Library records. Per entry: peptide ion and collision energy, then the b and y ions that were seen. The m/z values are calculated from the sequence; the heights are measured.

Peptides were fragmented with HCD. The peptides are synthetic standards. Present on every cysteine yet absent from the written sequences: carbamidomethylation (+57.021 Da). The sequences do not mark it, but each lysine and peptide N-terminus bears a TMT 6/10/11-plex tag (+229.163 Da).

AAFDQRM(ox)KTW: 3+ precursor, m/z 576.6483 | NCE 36
205.097	1	y1
301.207	6	b1
306.145	2	y2
372.244	9	b2
459.753	2	b6++
519.313	9	b3
547.803	16	y6++
634.340	100	b4
663.403	5	y3
762.398	3	b5
810.438	1	y4

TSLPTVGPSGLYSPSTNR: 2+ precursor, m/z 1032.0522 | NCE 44
175.119	26	y1
289.162	6	y2
331.218	62	b1
390.210	2	y3
418.250	100	b2
477.242	2	y4
531.334	38	b3
574.294	15	y5
628.387	5	b4
661.326	7	y6
729.434	13	b5
824.390	5	y7
828.503	5	b6
885.524	4	b7
937.474	3	y8
994.495	4	y9
1081.527	2	y10
1178.580	4	y11
1235.601	5	y12
1334.670	2	y13
1532.770	4	y15

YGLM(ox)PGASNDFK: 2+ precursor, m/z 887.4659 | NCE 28
376.276	23	y1
393.234	31	b1
450.255	19	b2
523.344	100	y2
532.782	8	y8++
563.339	51	b3
606.300	3	y9++
638.371	7	y3
710.374	52	b4
752.414	7	y4
839.446	16	y5
864.449	4	b6
910.483	6	y6
935.486	4	b7
967.505	6	y7
1022.518	1	b8
1064.557	62	y8
1211.593	6	y9
1251.588	14	b10
1324.677	1	y10
1381.698	4	y11
1398.656	2	b11